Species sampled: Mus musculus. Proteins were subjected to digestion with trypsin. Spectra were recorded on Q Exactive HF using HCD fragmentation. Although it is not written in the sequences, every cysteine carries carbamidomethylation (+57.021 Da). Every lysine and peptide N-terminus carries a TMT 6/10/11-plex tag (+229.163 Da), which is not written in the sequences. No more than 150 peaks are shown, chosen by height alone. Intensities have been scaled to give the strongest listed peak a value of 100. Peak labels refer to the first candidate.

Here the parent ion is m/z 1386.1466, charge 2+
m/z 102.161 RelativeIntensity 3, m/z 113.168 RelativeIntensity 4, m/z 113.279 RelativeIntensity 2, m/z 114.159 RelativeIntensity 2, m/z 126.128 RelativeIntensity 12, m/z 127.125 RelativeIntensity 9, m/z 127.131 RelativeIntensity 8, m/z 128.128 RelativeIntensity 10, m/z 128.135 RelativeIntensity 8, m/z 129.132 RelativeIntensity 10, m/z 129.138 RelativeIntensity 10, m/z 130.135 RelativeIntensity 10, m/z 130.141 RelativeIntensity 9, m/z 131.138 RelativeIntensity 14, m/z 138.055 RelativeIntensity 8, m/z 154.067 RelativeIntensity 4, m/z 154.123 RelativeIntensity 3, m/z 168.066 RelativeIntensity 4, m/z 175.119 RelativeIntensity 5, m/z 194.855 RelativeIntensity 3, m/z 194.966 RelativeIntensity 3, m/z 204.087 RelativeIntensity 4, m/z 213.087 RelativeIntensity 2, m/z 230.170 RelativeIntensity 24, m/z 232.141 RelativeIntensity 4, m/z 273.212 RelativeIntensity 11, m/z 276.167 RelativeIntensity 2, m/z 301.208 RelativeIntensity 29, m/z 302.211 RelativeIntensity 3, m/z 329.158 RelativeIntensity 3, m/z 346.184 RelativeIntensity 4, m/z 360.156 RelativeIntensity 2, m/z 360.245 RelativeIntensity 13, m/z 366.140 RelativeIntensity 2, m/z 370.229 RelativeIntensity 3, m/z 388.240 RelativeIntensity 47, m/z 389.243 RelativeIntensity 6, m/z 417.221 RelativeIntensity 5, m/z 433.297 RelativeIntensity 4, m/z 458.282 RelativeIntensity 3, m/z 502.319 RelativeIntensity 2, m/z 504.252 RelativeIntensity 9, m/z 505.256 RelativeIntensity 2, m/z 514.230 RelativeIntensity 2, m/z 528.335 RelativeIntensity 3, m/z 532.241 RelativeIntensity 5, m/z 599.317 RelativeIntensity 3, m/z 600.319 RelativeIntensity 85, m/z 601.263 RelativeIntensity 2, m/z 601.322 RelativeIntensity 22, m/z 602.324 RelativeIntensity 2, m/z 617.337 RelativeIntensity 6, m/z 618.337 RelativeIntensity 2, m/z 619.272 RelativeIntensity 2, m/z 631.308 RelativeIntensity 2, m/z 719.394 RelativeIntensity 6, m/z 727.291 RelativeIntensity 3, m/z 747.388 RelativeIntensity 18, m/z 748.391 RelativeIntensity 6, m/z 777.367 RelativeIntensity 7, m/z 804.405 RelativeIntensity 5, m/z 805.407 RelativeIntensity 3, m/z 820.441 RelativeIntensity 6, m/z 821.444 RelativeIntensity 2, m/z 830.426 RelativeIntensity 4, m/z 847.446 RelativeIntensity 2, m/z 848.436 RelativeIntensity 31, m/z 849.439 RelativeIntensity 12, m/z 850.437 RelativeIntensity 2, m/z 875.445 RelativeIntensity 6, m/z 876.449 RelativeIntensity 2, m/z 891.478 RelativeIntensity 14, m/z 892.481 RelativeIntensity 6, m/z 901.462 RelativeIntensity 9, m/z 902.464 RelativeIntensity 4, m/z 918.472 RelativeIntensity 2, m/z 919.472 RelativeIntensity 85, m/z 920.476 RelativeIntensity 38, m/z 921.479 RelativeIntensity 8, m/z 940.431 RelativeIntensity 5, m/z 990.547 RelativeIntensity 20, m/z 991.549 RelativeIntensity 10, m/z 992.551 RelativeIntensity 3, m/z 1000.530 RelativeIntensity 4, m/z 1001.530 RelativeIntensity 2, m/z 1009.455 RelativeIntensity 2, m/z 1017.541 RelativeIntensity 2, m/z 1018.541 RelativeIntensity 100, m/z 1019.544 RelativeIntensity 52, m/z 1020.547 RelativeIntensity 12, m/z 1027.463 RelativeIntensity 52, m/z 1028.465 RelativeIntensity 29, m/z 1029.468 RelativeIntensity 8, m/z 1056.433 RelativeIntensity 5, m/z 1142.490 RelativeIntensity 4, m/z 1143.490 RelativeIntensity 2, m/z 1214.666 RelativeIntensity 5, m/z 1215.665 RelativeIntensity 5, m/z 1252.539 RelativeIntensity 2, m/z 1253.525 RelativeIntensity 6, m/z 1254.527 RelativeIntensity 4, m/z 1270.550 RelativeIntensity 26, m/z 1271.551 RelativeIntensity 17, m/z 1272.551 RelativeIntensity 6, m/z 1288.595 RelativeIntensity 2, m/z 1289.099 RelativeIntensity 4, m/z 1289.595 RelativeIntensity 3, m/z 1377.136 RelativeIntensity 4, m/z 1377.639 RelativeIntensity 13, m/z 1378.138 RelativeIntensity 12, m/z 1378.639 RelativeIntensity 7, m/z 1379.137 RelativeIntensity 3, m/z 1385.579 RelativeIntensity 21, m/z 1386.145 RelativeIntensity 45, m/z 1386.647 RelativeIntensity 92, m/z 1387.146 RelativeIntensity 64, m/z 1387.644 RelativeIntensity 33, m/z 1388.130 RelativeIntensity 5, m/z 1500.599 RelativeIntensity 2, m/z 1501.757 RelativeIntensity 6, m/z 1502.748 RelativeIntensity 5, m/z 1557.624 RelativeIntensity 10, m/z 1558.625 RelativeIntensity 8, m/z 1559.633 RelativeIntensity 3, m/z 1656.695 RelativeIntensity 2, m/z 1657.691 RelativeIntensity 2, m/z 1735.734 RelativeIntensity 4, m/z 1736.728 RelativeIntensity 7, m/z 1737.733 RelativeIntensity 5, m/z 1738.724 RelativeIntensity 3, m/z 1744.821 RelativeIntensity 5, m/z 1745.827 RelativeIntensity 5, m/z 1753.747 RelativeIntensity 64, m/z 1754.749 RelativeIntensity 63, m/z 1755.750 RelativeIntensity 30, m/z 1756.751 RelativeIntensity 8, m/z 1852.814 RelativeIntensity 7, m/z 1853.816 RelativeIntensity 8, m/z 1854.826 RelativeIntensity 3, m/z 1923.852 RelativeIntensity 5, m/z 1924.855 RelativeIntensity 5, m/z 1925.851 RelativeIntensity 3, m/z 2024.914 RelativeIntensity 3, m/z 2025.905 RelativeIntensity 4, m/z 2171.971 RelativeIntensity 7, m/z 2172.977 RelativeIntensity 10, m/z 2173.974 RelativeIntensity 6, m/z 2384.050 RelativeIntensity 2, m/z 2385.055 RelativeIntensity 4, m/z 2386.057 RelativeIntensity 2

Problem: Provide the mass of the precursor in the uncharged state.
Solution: It comes to 2770.279 Da, via (m/z − 1.00728) × 2.

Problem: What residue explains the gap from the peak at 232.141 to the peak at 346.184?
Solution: For a gap of 114.043, the match is asparagine (N), with residue mass 114.043.

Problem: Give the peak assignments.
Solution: 126.13 -> reporter ion; 127.13 -> reporter ion; 127.13 -> reporter ion; 128.13 -> reporter ion; 128.14 -> reporter ion; 129.13 -> reporter ion; 129.14 -> reporter ion; 130.14 -> reporter ion; 130.14 -> reporter ion; 131.14 -> reporter ion; 175.12 -> y1; 213.09 -> int. PD; 230.17 -> whole tag; 232.14 -> y2; 273.21 -> a1; 301.21 -> b1; 302.21 -> b1 13C; 329.16 -> y3-NH3; 346.18 -> y3; 360.16 -> int. PDF; 360.25 -> a2; 370.23 -> b2-H2O; 388.24 -> b2; 389.24 -> b2 13C; 417.22 -> y4; 504.25 -> y5; 505.26 -> y5 13C; 532.24 -> int. PDFTA; 600.32 -> b4; 601.32 -> b4 13C; 602.32 -> b4 13C2; 617.34 -> y6; 618.34 -> y6 13C; 631.31 -> int. PDFTAV; 719.39 -> a5; 747.39 -> b5; 748.39 -> b5 13C; 777.37 -> y7; 820.44 -> a6; 821.44 -> a6 13C; 830.43 -> b6-H2O; 848.44 -> b6; 849.44 -> b6 13C; 850.44 -> b6 13C2; 891.48 -> a7; 892.48 -> a7 13C; 901.46 -> b7-H2O; 902.46 -> b7-H2O 13C; 919.47 -> b7; 920.48 -> b7 13C; 921.48 -> b7 13C2; 940.43 -> y8; 990.55 -> a8; 991.55 -> a8 13C; 992.55 -> a8 13C2; 1000.53 -> b8-H2O; 1001.53 -> b8-H2O 13C; 1009.46 -> y9-H2O; 1018.54 -> b8; 1019.54 -> b8 13C; 1020.55 -> b8 13C2; 1027.46 -> y9; 1028.47 -> y9 13C; 1029.47 -> y9 13C2; 1142.49 -> y10; 1143.49 -> y10 13C; 1214.67 -> b10; 1215.67 -> b10 13C; 1252.54 -> y11-H2O; 1253.53 -> y11-NH3; 1254.53 -> y11-NH3 13C; 1270.55 -> y11; 1271.55 -> y11 13C; 1272.55 -> y11 13C2; 1377.14 -> prec-H2O^2+; 1377.64 -> prec-NH3^2+; 1378.14 -> prec-NH3^2+ 13C; 1378.64 -> prec-NH3^2+ 13C2; 1379.14 -> prec-NH3^2+ 13C3; 1386.15 -> prec^2+; 1386.65 -> prec^2+ 13C; 1387.15 -> prec^2+ 13C2; 1387.64 -> prec^2+ 13C3; 1500.60 -> y13; 1557.62 -> y14; 1558.63 -> y14 13C; 1559.63 -> y14 13C2; 1656.70 -> y15; 1657.69 -> y15 13C; 1735.73 -> y16-H2O; 1736.73 -> y16-NH3; 1737.73 -> y16-NH3 13C; 1738.72 -> y16-NH3 13C2; 1744.82 -> b15; 1745.83 -> b15 13C; 1753.75 -> y16; 1754.75 -> y16 13C; 1755.75 -> y16 13C2; 1756.75 -> y16 13C3; 1852.81 -> y17; 1853.82 -> y17 13C; 1854.83 -> y17 13C2; 1923.85 -> y18; 1924.86 -> y18 13C; 1925.85 -> y18 13C2; 2024.91 -> y19; 2025.91 -> y19 13C; 2171.97 -> y20; 2172.98 -> y20 13C; 2173.97 -> y20 13C2; 2384.05 -> y22; 2385.06 -> y22 13C; 2386.06 -> y22 13C2

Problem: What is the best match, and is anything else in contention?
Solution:
1. ASPDFTAVPVGDDQDSYCLSANGR, probability 99%

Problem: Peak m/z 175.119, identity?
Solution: What appears at m/z 175.119 is y1, namely the last residue (R), charge 1+.

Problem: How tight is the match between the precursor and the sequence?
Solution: Theoretical m/z 1386.1426; mass error +2.9 ppm.

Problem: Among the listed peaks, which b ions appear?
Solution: b1, b2, b4, b5, b6, b7, b8, b10 and b15.

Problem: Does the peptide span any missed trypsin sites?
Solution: Zero.